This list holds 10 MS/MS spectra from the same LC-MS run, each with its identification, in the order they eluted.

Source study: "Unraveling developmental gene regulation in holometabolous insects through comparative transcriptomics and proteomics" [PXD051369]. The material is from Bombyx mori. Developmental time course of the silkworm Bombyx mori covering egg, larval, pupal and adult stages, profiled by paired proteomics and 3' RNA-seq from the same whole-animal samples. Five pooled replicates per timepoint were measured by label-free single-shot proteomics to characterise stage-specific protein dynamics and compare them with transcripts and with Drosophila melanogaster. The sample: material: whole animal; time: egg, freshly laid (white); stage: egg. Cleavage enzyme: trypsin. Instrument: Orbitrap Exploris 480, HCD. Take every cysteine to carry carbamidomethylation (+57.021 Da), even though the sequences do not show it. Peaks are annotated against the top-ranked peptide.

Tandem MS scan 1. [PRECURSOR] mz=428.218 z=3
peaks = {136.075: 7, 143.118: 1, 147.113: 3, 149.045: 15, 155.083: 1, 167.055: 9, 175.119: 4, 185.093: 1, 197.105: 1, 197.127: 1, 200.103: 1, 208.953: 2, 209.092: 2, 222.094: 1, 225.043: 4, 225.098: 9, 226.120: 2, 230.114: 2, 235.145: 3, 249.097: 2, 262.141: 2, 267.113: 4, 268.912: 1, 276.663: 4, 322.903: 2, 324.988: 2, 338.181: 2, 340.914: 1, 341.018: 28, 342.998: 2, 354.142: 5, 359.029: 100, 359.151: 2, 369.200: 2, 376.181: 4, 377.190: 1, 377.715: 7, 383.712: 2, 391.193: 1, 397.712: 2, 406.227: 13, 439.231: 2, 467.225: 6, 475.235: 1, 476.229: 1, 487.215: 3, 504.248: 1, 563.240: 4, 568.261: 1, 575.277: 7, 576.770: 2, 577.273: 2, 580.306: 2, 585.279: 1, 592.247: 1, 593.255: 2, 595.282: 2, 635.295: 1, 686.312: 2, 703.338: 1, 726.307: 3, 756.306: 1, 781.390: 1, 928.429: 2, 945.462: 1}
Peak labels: 147.113: y1, 262.141: y2, 376.181: y3, 504.248: y4, 575.277: y5, 703.338: y6, 945.462: y8, 585.279: y10^2, 338.181: b3, 467.225: b4, 580.306: b5, 359.151: y3-NH3, 487.215: y4-NH3, 686.312: y6-NH3, 928.429: y8-NH3, 576.770: y10-NH3^2, 439.231: a4
Best match: ISHELQAQNDK
Est. probability: 90%
Molecular formula: C53H87N17O20 | Protein: AAA+ ATPase domain-containing protein (A0A8R2AK78)

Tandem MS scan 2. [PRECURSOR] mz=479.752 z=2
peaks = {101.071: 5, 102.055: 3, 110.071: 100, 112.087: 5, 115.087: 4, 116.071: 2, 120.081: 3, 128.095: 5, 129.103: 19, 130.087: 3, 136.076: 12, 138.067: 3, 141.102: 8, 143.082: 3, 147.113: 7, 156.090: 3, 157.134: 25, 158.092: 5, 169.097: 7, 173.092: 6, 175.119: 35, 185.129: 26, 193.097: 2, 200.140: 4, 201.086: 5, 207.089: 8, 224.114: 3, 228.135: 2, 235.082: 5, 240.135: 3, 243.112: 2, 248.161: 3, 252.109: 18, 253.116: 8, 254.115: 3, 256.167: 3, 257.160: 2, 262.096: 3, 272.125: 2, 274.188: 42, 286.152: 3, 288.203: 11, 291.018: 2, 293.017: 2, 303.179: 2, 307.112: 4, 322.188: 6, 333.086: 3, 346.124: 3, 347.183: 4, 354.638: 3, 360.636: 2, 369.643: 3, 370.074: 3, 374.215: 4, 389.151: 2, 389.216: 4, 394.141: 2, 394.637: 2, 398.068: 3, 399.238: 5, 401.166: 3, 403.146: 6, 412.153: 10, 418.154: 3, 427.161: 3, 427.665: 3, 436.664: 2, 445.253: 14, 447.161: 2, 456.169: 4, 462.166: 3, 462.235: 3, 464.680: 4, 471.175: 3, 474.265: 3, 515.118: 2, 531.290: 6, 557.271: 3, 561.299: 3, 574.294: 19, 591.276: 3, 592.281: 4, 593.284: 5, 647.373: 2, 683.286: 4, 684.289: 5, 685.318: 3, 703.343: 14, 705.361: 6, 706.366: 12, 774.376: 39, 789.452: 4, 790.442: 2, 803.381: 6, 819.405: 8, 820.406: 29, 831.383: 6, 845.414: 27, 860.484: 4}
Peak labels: 175.119: y1, 303.179: y2, 374.215: y3, 445.253: y4, 574.294: y5, 703.343: y6, 774.376: y7, 845.414: y8, 185.129: b2, 256.167: b3, 158.092: y1-NH3, 286.152: y2-NH3, 557.271: y5-NH3, 157.134: a2, 254.115: AAE-H2O internal, 272.125: AAE internal, 401.166: AAEE internal, 101.071: imm Q, 102.055: imm E, 112.087: imm R-NH3
Best match: IAAEEAAQR
Est. probability: 99%
Molecular formula: C39H67N13O15

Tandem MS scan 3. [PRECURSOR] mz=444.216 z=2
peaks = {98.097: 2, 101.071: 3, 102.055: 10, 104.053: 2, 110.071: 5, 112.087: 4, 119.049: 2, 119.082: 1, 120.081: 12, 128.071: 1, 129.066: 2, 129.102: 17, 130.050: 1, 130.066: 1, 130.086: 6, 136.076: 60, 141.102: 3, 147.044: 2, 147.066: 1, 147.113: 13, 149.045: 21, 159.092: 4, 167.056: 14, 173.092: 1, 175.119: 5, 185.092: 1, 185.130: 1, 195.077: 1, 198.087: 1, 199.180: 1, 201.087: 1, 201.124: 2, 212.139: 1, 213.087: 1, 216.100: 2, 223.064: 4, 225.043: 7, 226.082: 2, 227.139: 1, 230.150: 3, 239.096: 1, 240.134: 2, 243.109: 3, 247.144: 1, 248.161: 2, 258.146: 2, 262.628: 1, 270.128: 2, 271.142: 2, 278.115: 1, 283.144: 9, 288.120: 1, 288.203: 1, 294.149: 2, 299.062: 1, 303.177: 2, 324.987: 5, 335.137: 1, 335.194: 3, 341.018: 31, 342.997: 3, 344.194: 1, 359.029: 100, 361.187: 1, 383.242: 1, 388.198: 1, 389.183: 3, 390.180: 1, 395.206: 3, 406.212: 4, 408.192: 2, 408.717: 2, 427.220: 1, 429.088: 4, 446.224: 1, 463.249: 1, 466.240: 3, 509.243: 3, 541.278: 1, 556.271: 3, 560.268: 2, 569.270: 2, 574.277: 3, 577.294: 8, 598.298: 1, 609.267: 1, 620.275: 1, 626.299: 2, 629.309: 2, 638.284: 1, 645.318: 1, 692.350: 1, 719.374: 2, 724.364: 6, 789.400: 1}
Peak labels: 147.113: y1, 248.161: y2, 335.194: y3, 463.249: y4, 577.294: y5, 724.364: y6, 129.102: y1-H2O, 130.086: y1-NH3, 230.150: y2-H2O, 446.224: y4-NH3, 560.268: y5-NH3, 283.144: a2, 390.180: FNQ internal, 101.071: imm Q, 120.081: imm F, 136.076: imm Y
Best match: YFNQSTK
Est. probability: 99%
Molecular formula: C40H58N10O13 | Protein: CDP-diacylglycerol--inositol 3-phosphatidyltransferase (A0A8R2QYG4)

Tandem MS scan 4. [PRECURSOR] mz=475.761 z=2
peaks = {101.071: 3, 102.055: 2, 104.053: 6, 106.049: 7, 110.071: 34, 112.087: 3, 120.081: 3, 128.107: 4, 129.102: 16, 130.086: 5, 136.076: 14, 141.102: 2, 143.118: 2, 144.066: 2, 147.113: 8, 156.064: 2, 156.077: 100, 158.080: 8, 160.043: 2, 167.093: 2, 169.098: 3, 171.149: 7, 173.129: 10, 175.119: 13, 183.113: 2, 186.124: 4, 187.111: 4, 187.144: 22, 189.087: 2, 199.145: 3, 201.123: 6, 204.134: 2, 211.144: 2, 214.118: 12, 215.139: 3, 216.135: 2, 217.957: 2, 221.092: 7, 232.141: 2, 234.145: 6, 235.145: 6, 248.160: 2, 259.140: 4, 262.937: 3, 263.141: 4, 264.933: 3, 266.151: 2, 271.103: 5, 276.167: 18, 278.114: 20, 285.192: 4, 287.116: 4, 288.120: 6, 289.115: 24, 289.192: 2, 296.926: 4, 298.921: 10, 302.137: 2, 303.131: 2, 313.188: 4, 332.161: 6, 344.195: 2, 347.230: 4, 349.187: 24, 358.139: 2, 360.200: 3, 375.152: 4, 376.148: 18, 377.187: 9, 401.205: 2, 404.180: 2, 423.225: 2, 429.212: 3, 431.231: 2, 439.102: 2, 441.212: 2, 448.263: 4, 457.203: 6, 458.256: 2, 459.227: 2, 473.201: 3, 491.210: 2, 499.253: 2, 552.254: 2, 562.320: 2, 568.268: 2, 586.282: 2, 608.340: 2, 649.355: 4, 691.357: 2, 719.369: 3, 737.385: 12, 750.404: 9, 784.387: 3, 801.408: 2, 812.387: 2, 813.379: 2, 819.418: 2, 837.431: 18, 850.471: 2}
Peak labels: 147.113: y1, 234.145: y2, 347.230: y3, 562.320: y5, 649.355: y6, 750.404: y7, 837.431: y8, 201.123: b2, 129.102: y1-H2O, 130.086: y1-NH3, 216.135: y2-H2O, 819.418: y8-H2O, 183.113: b2-H2O, 586.282: b6-H2O, 173.129: a2
Best match: ISTSNTISK
Est. probability: 90%
Molecular formula: C39H71N11O16

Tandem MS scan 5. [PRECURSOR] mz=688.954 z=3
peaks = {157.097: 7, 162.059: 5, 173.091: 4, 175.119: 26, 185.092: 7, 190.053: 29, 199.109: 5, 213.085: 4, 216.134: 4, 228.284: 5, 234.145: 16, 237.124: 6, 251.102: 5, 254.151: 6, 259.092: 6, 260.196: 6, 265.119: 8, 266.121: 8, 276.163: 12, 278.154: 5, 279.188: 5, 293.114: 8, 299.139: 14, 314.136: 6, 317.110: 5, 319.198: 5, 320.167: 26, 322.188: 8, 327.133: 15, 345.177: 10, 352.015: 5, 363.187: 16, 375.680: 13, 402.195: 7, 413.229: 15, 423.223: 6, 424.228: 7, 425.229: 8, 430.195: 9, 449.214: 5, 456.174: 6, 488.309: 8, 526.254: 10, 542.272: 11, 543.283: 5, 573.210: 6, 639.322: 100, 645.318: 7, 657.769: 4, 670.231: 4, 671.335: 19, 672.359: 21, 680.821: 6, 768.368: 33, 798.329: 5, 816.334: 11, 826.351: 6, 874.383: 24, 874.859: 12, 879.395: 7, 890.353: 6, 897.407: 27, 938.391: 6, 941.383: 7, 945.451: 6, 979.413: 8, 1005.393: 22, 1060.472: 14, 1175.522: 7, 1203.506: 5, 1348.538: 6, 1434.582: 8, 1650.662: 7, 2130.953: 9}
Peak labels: 175.119: y1, 276.163: y2, 413.229: y3, 542.272: y4, 639.322: y5, 320.167: y5^2, 768.368: y6, 897.407: y7, 449.214: y7^2, 1060.472: y8, 1434.582: y12, 1650.662: y14, 938.391: y16^2, 190.053: b1, 890.353: b8, 1005.393: b9, 375.680: y6-H2O^2, 879.395: y7-H2O, 254.151: b2-CH4SO, 941.383: b9-CH4SO, 162.059: a1, 157.097: PS-CO internal, 185.092: PS internal, 259.092: EE internal, 265.119: YE-CO internal, 293.114: YE internal, 314.136: PSE internal
Best match: [Acetyl]-M[Oxidation]KPSESGDDYEEPEHTR
Est. probability: 99%
Molecular formula: C84H125N23O36S | Protein: Heterogeneous nuclear ribonucleoprotein A1 (100101226, Q1HPT3)

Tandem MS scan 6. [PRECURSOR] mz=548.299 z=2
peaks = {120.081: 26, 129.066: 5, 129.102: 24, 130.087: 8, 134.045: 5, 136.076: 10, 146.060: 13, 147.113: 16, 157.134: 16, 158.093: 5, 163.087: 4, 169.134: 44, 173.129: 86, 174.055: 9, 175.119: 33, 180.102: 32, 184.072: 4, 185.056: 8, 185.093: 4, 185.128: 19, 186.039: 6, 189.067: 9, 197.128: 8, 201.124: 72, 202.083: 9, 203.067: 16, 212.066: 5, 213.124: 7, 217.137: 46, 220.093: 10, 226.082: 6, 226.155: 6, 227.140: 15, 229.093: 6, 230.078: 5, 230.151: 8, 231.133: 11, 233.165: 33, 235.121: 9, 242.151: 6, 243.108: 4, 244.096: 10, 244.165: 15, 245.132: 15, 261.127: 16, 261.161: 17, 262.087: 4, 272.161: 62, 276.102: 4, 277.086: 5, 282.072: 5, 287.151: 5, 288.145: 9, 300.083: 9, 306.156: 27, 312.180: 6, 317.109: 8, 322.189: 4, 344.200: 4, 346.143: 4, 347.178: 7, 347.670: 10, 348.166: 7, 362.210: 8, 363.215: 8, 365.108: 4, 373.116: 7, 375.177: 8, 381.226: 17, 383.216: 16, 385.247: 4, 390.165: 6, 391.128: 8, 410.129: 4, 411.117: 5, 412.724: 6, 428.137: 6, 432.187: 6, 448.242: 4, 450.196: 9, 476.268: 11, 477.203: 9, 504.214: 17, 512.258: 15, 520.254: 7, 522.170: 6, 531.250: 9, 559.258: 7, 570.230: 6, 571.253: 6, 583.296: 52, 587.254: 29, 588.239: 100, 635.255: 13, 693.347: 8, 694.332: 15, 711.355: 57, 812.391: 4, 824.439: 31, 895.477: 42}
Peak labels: 175.119: y1, 312.180: y2, 383.216: y3, 512.258: y4, 583.296: y5, 711.355: y6, 824.439: y7, 412.724: y7^2, 895.477: y8, 448.242: y8^2, 201.124: b2, 272.161: b3, 385.247: b4, 158.093: y1-NH3, 693.347: y6-H2O, 694.332: y6-NH3, 347.178: y6-H2O^2, 347.670: y6-NH3^2, 173.129: a2, 244.165: a3
Best match: SLALQAEAHR
Est. probability: 99%
Molecular formula: C46H78N16O15

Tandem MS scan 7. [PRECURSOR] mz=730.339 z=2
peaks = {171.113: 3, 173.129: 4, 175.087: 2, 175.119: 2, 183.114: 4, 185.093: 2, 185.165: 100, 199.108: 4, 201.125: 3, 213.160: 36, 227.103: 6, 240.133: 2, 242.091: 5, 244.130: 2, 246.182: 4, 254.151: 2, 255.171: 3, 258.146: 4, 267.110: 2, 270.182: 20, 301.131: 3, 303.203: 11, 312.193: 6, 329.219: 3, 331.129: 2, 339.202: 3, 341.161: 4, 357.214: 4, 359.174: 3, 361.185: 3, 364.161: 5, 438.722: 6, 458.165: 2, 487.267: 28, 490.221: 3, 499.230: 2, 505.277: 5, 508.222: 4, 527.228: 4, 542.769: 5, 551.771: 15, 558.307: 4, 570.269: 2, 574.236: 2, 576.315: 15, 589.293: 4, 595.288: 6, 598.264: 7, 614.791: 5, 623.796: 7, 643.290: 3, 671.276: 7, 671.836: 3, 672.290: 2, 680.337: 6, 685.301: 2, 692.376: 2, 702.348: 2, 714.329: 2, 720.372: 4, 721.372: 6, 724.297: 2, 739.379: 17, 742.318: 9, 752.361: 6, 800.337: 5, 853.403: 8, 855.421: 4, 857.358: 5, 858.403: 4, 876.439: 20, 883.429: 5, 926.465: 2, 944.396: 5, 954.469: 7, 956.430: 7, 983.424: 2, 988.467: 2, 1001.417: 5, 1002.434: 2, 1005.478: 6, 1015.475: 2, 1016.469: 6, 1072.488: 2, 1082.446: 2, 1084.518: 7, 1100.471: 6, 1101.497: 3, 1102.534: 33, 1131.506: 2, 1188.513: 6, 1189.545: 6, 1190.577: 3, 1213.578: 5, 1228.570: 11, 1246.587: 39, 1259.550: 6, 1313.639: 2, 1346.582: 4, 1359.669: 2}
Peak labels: 175.119: y1, 361.185: y3, 490.221: y4, 589.293: y5, 752.361: y6, 853.403: y7, 1016.469: y8, 1131.506: y9, 1188.513: y10, 1259.550: y11, 1346.582: y12, 201.125: b2, 183.114: b2-H2O, 254.151: b3-H2O, 173.129: a2
Best match: LSAGDYTYVEGER
Est. probability: 90%
Molecular formula: C63H94N16O24 | Protein: DJ-1/PfpI domain-containing protein (100422789, A0A8R2GA95)

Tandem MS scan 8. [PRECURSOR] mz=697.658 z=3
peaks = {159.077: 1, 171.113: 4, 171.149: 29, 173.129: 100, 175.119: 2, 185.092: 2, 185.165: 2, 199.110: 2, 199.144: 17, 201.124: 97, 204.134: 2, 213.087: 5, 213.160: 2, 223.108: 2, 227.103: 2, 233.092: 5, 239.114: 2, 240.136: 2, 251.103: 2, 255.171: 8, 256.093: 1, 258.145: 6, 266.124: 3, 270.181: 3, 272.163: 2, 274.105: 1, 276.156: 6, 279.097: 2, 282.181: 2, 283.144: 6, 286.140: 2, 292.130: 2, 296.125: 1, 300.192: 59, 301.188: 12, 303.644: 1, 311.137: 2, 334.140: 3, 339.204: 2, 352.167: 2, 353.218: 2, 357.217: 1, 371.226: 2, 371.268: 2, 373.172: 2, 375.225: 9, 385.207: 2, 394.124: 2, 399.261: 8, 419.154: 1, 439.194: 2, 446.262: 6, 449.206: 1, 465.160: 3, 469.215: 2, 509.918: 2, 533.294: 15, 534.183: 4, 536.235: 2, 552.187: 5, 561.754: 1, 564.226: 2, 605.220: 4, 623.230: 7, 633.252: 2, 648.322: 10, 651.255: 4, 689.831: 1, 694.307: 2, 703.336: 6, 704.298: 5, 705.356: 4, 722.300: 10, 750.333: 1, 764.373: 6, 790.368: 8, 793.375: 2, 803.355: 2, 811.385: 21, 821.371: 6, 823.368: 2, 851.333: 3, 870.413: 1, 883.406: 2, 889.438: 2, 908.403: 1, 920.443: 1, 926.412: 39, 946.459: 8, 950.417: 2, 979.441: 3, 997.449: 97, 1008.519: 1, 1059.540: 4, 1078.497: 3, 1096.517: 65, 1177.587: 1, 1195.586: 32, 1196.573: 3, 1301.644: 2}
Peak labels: 175.119: y1, 303.644: y4^2, 703.336: y5, 790.368: y6, 889.438: y7, 946.459: y8, 1059.540: y9, 1301.644: y12, 764.373: y14^2, 870.413: y16^2, 251.103: b2, 449.206: b4, 564.226: b5, 233.092: b2-H2O, 334.140: b3-H2O, 950.417: b18-NH3^2, 223.108: a2, 536.235: a5
Best match: YSTPDPEGGQLGVSPHMYR
Est. probability: 90%
Molecular formula: C91H135N25O30S | Protein: Ubiquitin carboxyl-terminal hydrolase (A0A8R2AHL9)

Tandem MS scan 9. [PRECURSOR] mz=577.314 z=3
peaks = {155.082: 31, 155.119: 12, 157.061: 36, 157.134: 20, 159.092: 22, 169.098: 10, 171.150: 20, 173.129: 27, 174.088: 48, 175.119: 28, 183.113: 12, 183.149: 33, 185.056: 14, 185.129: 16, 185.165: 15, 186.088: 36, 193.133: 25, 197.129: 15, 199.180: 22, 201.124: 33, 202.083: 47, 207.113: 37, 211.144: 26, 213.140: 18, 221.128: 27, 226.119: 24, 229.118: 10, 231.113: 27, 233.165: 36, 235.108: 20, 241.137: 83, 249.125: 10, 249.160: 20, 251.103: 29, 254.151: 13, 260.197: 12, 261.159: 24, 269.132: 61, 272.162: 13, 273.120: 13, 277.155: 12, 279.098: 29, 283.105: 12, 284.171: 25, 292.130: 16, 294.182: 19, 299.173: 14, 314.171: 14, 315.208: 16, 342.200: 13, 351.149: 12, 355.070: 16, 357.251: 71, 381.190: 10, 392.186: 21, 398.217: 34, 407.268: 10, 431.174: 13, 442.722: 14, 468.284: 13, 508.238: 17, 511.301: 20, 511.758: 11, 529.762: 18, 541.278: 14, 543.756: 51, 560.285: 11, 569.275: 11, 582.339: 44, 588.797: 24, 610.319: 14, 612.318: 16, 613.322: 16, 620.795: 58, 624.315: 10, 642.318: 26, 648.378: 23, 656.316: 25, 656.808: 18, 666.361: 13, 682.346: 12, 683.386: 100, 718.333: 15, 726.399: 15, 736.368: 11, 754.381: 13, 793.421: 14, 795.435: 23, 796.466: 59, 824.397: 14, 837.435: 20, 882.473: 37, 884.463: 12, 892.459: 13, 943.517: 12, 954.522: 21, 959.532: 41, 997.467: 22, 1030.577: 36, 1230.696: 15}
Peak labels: 284.171: y2, 398.217: y3, 511.301: y4, 582.339: y5, 683.386: y6, 342.200: y6^2, 796.466: y7, 959.532: y8, 1030.577: y9, 1230.696: y11, 202.083: b2, 381.190: y3-NH3, 666.361: y6-NH3, 185.056: b2-NH3, 569.275: b6-H2O, 682.346: b7-H2O, 754.381: b8-NH3, 174.088: a2, 231.113: a3, 254.151: SLA-H2O internal, 272.162: SLA internal, 273.120: SGQ internal, 299.173: GQL internal
Best match: NSGQLSLAYLTAINHK
Est. probability: 99%
Molecular formula: C76H124N22O24

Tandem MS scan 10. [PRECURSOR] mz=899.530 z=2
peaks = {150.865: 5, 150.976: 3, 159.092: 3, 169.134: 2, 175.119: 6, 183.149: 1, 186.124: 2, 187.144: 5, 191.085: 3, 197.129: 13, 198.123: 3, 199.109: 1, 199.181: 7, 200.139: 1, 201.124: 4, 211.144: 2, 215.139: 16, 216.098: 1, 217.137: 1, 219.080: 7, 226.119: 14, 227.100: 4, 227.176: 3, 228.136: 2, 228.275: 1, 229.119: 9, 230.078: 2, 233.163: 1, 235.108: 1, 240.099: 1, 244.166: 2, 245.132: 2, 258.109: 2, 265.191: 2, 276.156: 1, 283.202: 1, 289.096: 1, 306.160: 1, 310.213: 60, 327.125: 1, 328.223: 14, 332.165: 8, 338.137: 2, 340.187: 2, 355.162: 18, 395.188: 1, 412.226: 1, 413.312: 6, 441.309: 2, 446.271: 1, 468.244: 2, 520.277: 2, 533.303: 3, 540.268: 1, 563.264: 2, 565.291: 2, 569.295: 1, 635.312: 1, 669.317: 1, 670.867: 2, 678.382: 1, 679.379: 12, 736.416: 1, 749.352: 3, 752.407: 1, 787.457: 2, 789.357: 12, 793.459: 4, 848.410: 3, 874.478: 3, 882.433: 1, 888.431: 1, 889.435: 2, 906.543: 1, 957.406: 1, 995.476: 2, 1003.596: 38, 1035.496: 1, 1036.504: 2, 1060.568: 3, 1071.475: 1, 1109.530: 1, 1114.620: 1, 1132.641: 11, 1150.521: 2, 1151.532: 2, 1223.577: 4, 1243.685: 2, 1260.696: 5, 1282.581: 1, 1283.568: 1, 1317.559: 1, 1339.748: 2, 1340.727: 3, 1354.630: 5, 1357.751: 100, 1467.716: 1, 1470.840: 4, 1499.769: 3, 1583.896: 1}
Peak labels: 175.119: y1, 446.271: y4, 533.303: y5, 793.459: y7, 906.543: y8, 1003.596: y9, 1132.641: y10, 1260.696: y11, 1357.751: y12, 679.379: y12^2, 1470.840: y13, 215.139: b2, 328.223: b3, 441.309: b4, 1114.620: y10-H2O, 1339.748: y12-H2O, 1340.727: y12-NH3, 670.867: y12-NH3^2, 197.129: b2-H2O, 310.213: b3-H2O, 187.144: a2, 413.312: a4, 183.149: IP-CO internal, 198.123: PQ-CO internal, 199.181: II-CO internal, 211.144: IP internal, 226.119: PQ internal, 227.176: II internal, 235.108: FS internal, 240.099: QE-H2O internal, 258.109: QE internal, 340.187: EPI internal, 355.162: PQE internal, 468.244: IPQE internal, 678.382: PQEPIL internal
Best match: ITIIPQEPILFSGTLR
Est. probability: 99%
Molecular formula: C84H140N20O23
Looks chimeric with: VEIPELAEECQLMDFVPEQEMR/3 at m/z 898.08, with 229.119: b2, 306.160: y2, 563.264: y4, 789.357: y6, 888.431: y7, 1035.496: y8, 1150.521: y9